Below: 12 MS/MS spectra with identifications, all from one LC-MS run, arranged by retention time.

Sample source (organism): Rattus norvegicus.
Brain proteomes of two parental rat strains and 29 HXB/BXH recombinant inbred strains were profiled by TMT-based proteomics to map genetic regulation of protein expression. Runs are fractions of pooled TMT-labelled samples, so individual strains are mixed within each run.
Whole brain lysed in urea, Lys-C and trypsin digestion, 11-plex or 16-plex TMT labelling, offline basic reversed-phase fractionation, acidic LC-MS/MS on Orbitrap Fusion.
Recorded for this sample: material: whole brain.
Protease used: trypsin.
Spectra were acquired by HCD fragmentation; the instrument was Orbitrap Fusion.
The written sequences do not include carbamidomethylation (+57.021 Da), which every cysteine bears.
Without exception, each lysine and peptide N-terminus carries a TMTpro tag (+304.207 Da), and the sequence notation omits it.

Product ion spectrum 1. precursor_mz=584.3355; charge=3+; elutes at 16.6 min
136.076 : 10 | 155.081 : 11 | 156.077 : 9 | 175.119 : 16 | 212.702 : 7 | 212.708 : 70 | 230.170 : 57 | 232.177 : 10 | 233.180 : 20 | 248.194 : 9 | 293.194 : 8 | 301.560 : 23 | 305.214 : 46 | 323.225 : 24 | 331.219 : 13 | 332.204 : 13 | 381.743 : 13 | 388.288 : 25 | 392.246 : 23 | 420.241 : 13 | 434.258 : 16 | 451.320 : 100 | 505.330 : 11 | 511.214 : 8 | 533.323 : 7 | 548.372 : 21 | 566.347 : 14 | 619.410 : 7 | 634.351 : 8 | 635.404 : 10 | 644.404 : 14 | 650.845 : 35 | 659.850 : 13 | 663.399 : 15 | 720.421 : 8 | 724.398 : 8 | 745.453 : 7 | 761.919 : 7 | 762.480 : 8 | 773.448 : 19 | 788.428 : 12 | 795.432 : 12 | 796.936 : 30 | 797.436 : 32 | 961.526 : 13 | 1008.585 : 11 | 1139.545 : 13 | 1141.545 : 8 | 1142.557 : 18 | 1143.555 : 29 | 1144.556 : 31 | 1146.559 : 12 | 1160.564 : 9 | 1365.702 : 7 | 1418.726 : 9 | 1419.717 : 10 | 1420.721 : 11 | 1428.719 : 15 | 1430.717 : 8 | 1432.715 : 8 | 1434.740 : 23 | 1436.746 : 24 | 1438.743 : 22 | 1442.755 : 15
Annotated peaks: 451.320 = y1 | 566.347 = y2 | 663.399 = y3 | 332.204 = y3++ | 720.421 = y4 | 961.526 = y7 | 392.246 = b1 | 505.330 = b2 | 331.219 = b3++ | 650.845 = b10++ | 644.404 = b3-NH3 | 773.448 = b4-NH3 | 511.214 = int. PGSGPD | 305.214 = tag ion
Top candidate: SLREPGSGPDK
How sure: confident

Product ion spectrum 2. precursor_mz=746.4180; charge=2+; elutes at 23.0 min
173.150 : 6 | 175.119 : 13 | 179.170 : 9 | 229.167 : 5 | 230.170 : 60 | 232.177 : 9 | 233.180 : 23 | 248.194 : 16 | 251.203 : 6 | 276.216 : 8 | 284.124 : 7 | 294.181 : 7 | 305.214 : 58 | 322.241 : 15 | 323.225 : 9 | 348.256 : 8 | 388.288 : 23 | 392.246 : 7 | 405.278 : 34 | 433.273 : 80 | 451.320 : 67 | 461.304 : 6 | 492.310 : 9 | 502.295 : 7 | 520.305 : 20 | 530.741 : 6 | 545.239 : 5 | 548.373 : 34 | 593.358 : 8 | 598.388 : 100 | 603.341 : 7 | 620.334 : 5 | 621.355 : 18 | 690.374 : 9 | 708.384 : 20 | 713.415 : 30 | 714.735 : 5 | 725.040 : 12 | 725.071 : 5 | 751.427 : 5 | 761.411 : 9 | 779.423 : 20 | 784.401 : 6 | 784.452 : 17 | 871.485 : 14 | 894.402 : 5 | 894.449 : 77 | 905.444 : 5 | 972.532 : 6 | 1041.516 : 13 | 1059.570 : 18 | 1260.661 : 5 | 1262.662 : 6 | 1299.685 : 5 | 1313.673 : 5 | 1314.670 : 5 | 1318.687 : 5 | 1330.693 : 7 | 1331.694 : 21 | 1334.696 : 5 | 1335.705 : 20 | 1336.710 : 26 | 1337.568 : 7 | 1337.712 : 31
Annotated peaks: 451.320 = y1 | 598.388 = y2 | 713.415 = y3 | 784.452 = y4 | 871.485 = y5 | 972.532 = y6 | 1059.570 = y7 | 433.273 = b1 | 520.305 = b2 | 621.355 = b3 | 708.384 = b4 | 779.423 = b5 | 894.449 = b6 | 1041.516 = b7 | 502.295 = b2-H2O | 603.341 = b3-H2O | 690.374 = b4-H2O | 761.411 = b5-H2O | 405.278 = a1 | 492.310 = a2 | 593.358 = a3 | 751.427 = a5 | 305.214 = tag ion
Top candidate: QSTSADFK
How sure: confident

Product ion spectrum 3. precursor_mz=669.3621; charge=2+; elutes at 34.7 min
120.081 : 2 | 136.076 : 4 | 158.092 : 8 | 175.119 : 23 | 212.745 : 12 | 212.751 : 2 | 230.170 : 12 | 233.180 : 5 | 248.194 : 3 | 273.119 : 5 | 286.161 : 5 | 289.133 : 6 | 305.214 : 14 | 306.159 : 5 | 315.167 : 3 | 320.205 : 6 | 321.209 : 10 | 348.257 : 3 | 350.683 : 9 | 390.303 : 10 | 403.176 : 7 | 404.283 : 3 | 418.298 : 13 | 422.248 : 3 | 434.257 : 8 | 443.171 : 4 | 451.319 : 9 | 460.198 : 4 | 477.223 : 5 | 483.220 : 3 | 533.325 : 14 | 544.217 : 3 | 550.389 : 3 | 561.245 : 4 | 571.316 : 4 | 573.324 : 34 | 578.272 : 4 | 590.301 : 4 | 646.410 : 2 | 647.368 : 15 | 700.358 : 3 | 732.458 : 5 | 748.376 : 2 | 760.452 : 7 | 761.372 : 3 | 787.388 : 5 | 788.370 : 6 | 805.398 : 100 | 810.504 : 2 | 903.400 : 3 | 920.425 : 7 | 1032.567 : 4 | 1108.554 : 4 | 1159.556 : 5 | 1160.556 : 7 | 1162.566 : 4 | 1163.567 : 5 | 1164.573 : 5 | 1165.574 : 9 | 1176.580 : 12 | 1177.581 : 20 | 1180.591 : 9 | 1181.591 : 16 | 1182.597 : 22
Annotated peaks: 175.119 = y1 | 306.159 = y2 | 477.223 = y4 | 578.272 = y5 | 748.376 = y7 | 805.398 = y8 | 920.425 = y9 | 418.298 = b1 | 533.325 = b2 | 647.368 = b4 | 760.452 = b5 | 1032.567 = b8 | 158.092 = y1-NH3 | 289.133 = y2-NH3 | 403.176 = y3-NH3 | 460.198 = y4-NH3 | 561.245 = y5-NH3 | 787.388 = y8-H2O | 788.370 = y8-NH3 | 903.400 = y9-NH3 | 390.303 = a1 | 732.458 = a5 | 273.119 = int. TGN | 305.214 = tag ion
Top candidate: IDGGITGNMR
How sure: confident

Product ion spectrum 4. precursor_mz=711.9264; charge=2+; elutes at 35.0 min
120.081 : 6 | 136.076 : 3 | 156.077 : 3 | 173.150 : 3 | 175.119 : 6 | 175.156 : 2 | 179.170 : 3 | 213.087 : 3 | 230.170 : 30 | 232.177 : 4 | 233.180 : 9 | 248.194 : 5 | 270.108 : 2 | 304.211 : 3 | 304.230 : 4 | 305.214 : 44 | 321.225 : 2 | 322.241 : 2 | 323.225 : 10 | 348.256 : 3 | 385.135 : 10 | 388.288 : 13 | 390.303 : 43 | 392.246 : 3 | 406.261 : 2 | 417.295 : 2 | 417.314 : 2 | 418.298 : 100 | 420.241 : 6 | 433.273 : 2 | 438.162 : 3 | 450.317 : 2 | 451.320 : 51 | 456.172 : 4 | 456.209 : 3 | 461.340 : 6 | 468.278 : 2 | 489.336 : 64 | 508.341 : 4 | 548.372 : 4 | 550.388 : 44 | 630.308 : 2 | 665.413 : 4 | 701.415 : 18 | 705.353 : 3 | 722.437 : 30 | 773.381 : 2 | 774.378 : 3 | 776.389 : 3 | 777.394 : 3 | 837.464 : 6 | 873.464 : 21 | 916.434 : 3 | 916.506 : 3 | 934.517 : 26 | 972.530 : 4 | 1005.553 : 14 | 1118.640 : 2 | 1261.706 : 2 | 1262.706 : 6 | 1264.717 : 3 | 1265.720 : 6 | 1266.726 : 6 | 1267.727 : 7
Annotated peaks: 451.320 = y1 | 550.388 = y2 | 665.413 = y3 | 722.437 = y4 | 837.464 = y5 | 934.517 = y6 | 1005.553 = y7 | 418.298 = b1 | 489.336 = b2 | 701.415 = b4 | 873.464 = b6 | 972.530 = b7 | 916.506 = y6-H2O | 390.303 = a1 | 461.340 = a2 | 213.087 = int. PD | 270.108 = int. PDG | 385.135 = int. PDGD | 305.214 = tag ion
Top candidate: LAPDGDVK
How sure: confident

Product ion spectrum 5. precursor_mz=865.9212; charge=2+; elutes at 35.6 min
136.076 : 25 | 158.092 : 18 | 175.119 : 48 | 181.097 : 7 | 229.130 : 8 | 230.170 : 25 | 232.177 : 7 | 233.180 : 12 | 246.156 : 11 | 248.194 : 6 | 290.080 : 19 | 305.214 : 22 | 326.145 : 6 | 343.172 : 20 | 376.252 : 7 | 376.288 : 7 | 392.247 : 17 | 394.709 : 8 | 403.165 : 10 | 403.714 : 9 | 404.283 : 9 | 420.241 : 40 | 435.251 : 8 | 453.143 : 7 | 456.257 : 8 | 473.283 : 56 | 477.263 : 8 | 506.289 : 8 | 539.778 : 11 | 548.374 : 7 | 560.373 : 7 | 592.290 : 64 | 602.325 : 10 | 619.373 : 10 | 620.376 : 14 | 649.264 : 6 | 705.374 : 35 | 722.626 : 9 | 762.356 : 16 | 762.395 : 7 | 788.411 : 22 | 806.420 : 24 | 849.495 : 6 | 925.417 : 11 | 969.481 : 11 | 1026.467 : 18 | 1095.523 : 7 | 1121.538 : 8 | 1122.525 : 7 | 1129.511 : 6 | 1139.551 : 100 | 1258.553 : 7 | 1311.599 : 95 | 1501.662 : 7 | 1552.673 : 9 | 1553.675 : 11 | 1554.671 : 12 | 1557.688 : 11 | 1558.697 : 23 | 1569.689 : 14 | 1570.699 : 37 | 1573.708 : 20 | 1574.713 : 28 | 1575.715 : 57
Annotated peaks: 175.119 = y1 | 246.156 = y2 | 473.283 = y4 | 602.325 = y5 | 762.356 = y6 | 925.417 = y7 | 1026.467 = y8 | 1139.551 = y9 | 1311.599 = y11 | 420.241 = b1 | 477.263 = b2 | 592.290 = b3 | 705.374 = b4 | 806.420 = b5 | 969.481 = b6 | 1129.511 = b7 | 1258.553 = b8 | 158.092 = y1-NH3 | 229.130 = y2-NH3 | 343.172 = y3-NH3 | 456.257 = y4-NH3 | 1121.538 = y9-H2O | 1122.525 = y9-NH3 | 788.411 = b5-H2O | 392.247 = a1 | 290.080 = int. CE | 403.165 = int. CEL | 453.143 = int. YCE | 136.076 = Imm-Y | 305.214 = tag ion
Top candidate: DGDITYCELNAR
How sure: confident

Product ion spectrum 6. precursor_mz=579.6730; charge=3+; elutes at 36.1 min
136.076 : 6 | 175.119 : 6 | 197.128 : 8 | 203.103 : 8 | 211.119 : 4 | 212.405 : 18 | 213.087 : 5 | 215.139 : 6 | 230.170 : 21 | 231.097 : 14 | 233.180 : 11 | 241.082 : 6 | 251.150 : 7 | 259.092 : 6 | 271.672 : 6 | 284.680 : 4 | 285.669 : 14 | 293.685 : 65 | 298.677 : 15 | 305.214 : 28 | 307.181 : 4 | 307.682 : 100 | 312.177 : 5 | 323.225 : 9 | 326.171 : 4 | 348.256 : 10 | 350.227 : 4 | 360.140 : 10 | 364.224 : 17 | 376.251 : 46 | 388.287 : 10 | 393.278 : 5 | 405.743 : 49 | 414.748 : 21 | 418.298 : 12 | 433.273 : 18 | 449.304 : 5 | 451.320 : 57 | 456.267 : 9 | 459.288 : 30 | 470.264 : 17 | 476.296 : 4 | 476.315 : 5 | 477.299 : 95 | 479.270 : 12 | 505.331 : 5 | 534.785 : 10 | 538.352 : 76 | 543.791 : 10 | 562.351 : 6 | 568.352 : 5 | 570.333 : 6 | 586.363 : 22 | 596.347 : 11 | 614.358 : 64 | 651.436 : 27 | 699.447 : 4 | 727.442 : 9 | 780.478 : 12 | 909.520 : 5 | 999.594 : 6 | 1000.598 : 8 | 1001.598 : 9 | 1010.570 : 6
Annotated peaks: 451.320 = y1 | 538.352 = y2 | 651.436 = y3 | 780.478 = y4 | 909.520 = y5 | 1010.570 = y6 | 376.251 = b1 | 477.299 = b2 | 614.358 = b3 | 307.682 = b3++ | 727.442 = b4 | 364.224 = b4++ | 414.748 = b5++ | 479.270 = b6++ | 543.791 = b7++ | 459.288 = b2-H2O | 596.347 = b3-H2O | 298.677 = b3-H2O++ | 405.743 = b5-H2O++ | 470.264 = b6-H2O++ | 534.785 = b7-H2O++ | 348.256 = a1 | 449.304 = a2 | 586.363 = a3 | 699.447 = a4 | 197.128 = int. LT-H2O | 203.103 = int. TE-CO | 213.087 = int. TE-H2O | 215.139 = int. LT | 231.097 = int. TE | 241.082 = int. EE-H2O | 251.150 = int. HL | 259.092 = int. EE | 360.140 = int. TEE | 305.214 = tag ion
Top candidate: ATHLTEELSK
How sure: confident

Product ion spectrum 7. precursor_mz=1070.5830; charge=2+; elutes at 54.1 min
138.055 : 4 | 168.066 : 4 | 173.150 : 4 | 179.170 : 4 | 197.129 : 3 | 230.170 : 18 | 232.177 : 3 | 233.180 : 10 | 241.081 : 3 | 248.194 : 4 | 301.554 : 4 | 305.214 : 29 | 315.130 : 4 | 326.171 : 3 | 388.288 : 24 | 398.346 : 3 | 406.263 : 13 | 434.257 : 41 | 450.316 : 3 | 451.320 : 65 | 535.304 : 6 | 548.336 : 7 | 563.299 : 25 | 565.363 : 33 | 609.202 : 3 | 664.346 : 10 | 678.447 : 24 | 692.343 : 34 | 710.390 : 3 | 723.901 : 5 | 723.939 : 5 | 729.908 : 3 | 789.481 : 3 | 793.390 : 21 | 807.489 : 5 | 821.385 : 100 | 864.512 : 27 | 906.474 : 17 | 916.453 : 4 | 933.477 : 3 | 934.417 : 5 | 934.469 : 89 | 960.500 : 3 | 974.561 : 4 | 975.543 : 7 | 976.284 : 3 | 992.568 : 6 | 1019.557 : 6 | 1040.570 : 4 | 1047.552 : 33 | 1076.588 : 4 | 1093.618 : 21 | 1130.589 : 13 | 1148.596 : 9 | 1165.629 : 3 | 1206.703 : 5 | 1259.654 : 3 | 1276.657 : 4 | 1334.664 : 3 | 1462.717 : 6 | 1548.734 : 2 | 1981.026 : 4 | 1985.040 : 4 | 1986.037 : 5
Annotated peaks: 451.320 = y1 | 565.363 = y2 | 678.447 = y3 | 807.489 = y4 | 864.512 = y5 | 992.568 = y6 | 1093.618 = y7 | 1206.703 = y8 | 434.257 = b1 | 563.299 = b2 | 692.343 = b3 | 821.385 = b4 | 934.469 = b5 | 1047.552 = b6 | 1148.596 = b7 | 1276.657 = b8 | 1462.717 = b10 | 548.336 = y2-NH3 | 789.481 = y4-H2O | 974.561 = y6-H2O | 975.543 = y6-NH3 | 1076.588 = y7-NH3 | 916.453 = b5-H2O | 1130.589 = b7-H2O | 406.263 = a1 | 535.304 = a2 | 664.346 = a3 | 793.390 = a4 | 906.474 = a5 | 1019.557 = a6 | 315.130 = int. QGE | 305.214 = tag ion
Top candidate: EEEELITQGELNK
How sure: confident

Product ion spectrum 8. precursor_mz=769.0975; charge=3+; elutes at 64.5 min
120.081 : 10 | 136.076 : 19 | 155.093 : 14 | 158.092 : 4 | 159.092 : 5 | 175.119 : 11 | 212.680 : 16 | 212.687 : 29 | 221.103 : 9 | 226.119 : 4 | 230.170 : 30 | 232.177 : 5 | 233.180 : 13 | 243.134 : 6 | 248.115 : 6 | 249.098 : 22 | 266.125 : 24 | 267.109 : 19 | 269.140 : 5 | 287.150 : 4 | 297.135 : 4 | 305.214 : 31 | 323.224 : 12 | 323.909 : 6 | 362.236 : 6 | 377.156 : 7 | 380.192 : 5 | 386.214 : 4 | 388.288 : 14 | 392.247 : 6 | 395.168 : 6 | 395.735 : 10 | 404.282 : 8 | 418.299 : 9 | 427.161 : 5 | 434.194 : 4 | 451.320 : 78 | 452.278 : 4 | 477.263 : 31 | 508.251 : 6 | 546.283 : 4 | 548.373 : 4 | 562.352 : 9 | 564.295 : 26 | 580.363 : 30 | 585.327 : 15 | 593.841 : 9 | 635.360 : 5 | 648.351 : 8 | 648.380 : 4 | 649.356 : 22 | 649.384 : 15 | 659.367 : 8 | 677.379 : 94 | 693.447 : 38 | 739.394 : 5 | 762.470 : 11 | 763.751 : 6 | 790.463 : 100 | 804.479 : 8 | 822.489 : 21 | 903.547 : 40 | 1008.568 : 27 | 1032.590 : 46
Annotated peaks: 451.320 = y1 | 580.363 = y2 | 693.447 = y3 | 822.489 = y4 | 1008.568 = y5 | 362.236 = b1 | 477.263 = b2 | 564.295 = b3 | 677.379 = b4 | 790.463 = b5 | 903.547 = b6 | 1032.590 = b7 | 585.327 = b8++ | 649.356 = b9++ | 562.352 = y2-H2O | 804.479 = y4-H2O | 546.283 = b3-H2O | 659.367 = b4-H2O | 649.384 = a4 | 762.470 = a5 | 243.134 = int. LE | 249.098 = int. EH-H2O | 266.125 = int. HQ | 267.109 = int. EH | 377.156 = int. EHQ-H2O | 380.192 = int. LEH | 395.168 = int. EHQ | 508.251 = int. LEHQ | 159.092 = Imm-W | 305.214 = tag ion
Top candidate: GDSLILEHQWELEK
How sure: confident

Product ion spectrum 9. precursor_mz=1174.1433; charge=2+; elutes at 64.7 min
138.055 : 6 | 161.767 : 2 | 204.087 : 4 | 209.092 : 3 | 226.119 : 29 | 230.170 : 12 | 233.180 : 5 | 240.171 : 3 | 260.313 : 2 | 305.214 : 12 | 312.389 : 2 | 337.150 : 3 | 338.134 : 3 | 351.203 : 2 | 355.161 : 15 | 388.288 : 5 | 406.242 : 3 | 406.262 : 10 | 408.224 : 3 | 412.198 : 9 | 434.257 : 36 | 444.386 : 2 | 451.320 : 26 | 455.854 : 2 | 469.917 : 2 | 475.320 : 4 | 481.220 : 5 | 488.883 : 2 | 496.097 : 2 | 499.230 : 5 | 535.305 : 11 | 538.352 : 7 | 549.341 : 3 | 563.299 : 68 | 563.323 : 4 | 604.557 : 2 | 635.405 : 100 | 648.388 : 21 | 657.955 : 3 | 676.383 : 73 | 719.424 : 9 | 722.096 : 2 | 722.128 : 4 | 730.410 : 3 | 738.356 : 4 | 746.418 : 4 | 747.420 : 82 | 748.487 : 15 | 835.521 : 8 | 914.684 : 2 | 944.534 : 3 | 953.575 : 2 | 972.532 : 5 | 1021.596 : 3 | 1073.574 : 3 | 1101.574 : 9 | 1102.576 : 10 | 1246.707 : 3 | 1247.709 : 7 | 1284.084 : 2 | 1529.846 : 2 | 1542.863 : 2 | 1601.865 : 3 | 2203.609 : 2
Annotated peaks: 451.320 = y1 | 538.352 = y2 | 635.405 = y3 | 748.487 = y4 | 835.521 = y5 | 1021.596 = y6 | 1246.707 = y8 | 434.257 = b1 | 563.299 = b2 | 676.383 = b3 | 747.420 = b4 | 972.532 = b6 | 1101.574 = b7 | 406.262 = a1 | 535.305 = a2 | 648.388 = a3 | 719.424 = a4 | 944.534 = a6 | 1073.574 = a7 | 226.119 = int. PQ | 337.150 = int. PQE-H2O | 355.161 = int. PQE | 412.198 = int. PQW | 499.230 = int. PQWS | 305.214 = tag ion | 1102.576 = b7 M+1
Top candidate: EELAPQEPQWSLPSK
How sure: confident

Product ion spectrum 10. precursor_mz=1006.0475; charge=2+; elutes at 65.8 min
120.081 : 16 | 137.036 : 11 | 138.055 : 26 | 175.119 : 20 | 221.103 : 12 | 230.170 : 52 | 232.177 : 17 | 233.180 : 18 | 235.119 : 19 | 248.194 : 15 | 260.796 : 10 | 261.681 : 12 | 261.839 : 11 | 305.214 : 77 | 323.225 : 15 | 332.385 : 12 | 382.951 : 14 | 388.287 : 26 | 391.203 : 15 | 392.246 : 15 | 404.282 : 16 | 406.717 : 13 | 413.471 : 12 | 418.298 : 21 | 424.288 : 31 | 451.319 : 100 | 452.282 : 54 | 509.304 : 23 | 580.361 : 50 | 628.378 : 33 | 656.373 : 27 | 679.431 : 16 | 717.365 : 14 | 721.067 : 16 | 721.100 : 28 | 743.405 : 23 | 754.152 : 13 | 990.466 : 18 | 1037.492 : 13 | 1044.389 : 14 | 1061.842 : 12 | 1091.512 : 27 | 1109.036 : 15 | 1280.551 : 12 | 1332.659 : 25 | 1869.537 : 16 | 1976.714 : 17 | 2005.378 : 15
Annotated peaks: 451.319 = y1 | 580.361 = y2 | 679.431 = y3 | 452.282 = b1 | 509.304 = b2 | 656.373 = b3 | 743.405 = b4 | 990.466 = b6 | 1091.512 = b7 | 1332.659 = b9 | 424.288 = a1 | 628.378 = a3 | 120.081 = Imm-F | 305.214 = tag ion
Top candidate: FGFSSCTLQVEK
How sure: confident

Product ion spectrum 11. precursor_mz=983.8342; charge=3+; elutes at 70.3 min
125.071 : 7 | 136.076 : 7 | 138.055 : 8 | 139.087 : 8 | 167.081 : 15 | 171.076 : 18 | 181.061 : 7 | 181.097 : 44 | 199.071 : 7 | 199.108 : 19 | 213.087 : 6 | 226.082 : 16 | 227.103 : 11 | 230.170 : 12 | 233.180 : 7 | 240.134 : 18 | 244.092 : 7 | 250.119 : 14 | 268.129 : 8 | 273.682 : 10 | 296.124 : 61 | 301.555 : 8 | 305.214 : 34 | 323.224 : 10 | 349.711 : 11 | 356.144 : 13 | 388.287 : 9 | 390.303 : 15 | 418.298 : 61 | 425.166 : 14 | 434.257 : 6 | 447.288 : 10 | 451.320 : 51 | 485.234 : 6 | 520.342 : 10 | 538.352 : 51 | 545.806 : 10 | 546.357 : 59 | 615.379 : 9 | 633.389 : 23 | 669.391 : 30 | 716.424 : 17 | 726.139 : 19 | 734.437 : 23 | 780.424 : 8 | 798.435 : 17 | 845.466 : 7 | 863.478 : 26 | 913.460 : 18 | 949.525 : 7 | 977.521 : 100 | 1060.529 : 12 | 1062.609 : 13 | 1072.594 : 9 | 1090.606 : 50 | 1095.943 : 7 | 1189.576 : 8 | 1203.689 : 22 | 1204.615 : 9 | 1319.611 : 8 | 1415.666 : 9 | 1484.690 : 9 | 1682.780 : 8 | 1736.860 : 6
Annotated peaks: 451.320 = y1 | 538.352 = y2 | 669.391 = y3 | 798.435 = y4 | 913.460 = y5 | 1060.529 = y6 | 1189.576 = y7 | 1415.666 = y9 | 418.298 = b1 | 546.357 = b2 | 633.389 = b3 | 734.437 = b4 | 863.478 = b5 | 977.521 = b6 | 1090.606 = b7 | 1203.689 = b8 | 520.342 = y2-H2O | 780.424 = y4-H2O | 1484.690 = y10-H2O | 1682.780 = y12-CH4SO | 615.379 = b3-H2O | 716.424 = b4-H2O | 845.466 = b5-H2O | 1072.594 = b7-H2O | 390.303 = a1 | 949.525 = a6 | 1062.609 = a7 | 199.108 = int. PE-CO | 226.082 = int. EN-H2O | 227.103 = int. PE | 244.092 = int. EN | 356.144 = int. PEE | 305.214 = tag ion
Top candidate: LQSTENLLPM[Oxidation]SPEEFDEMSK
How sure: fairly confident

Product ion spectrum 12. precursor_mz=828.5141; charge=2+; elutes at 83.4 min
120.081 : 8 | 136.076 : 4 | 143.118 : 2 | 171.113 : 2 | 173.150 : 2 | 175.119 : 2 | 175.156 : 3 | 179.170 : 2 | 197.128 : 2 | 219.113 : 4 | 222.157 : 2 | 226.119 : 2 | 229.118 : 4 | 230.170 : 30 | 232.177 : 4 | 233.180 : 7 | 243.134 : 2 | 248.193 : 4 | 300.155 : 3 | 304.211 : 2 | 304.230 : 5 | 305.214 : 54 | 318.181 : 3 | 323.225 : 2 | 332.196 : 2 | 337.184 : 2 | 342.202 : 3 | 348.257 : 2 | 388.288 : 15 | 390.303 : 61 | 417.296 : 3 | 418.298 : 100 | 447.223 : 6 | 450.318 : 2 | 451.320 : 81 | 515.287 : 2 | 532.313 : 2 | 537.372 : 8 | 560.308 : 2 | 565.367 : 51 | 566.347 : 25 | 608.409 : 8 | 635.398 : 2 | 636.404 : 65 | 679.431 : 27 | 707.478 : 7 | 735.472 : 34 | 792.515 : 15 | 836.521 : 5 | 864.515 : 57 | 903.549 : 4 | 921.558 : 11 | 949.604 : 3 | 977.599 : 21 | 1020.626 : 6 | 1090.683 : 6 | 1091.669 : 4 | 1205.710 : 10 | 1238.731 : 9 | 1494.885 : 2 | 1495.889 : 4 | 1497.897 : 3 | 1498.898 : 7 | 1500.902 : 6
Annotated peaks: 451.320 = y1 | 566.347 = y2 | 679.431 = y3 | 792.515 = y4 | 921.558 = y5 | 1020.626 = y6 | 1091.669 = y7 | 1238.731 = y8 | 418.298 = b1 | 565.367 = b2 | 636.404 = b3 | 735.472 = b4 | 864.515 = b5 | 977.599 = b6 | 1090.683 = b7 | 1205.710 = b8 | 903.549 = y5-H2O | 390.303 = a1 | 537.372 = a2 | 608.409 = a3 | 707.478 = a4 | 836.521 = a5 | 949.604 = a6 | 143.118 = int. AV-CO | 171.113 = int. AV | 219.113 = int. FA | 229.118 = int. VE | 243.134 = int. EI | 300.155 = int. AVE | 318.181 = int. FAV | 342.202 = int. VEI | 447.223 = int. FAVE | 120.081 = Imm-F | 305.214 = tag ion
Top candidate: IFAVEILDK
How sure: confident